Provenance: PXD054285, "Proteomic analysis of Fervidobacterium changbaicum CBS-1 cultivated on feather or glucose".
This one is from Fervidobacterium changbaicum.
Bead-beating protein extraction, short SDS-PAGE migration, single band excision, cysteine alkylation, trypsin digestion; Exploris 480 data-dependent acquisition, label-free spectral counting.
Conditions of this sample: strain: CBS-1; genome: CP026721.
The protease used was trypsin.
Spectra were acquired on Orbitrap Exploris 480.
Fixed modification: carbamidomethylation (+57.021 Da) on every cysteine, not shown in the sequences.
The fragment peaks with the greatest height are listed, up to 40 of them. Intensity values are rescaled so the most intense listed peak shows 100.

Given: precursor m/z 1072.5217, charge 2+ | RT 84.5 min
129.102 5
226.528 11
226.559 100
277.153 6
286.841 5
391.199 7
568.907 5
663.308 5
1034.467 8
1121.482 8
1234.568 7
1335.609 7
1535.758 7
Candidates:
1. LYNFASLTLSADANNEMAAK [90%]
Elemental formula: C93H146N24O32S | Calculated mass: 2143.0256 Da | Share of listed intensity explained: 33% | Bond coverage: 8 of 19 | Neutral mass: 2143.029 Da
Annotated peaks:
- y6, 663.31
- y10, 1034.47
- y11, 1121.48
- y12, 1234.57
- y13, 1335.61
- y15, 1535.76
- b2, 277.15
- b3, 391.20
- y1-H2O, 129.10